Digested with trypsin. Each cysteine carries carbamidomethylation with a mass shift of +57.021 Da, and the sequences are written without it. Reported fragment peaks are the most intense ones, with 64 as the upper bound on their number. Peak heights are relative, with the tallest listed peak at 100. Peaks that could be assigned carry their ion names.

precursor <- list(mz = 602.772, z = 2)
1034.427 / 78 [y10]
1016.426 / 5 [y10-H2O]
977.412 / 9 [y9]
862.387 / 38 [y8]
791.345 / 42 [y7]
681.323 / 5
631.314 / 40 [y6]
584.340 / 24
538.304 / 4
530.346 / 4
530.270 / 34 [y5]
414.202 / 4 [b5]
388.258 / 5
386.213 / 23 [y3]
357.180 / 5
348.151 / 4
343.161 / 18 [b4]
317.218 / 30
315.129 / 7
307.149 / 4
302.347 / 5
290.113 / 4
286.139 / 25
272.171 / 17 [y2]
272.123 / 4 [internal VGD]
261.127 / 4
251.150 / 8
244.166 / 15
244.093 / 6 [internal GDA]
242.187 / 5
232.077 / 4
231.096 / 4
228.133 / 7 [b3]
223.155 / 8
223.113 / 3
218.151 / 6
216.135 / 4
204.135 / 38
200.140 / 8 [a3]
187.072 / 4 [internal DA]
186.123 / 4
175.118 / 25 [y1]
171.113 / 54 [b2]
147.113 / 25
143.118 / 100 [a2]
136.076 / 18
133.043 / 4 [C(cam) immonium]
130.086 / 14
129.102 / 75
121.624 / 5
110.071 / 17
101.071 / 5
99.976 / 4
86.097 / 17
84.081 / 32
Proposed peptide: AVGDACTGSNPR
ID confidence: 99%
Lower-ranked matches: none close
Molecular formula: C46H77N17O19S; Calculated mass: 1203.5302 Da; Intensity explained: 54%; Bonds covered: 9 of 11; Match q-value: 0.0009; Stretches of unproven order: A1-V2, G8-S9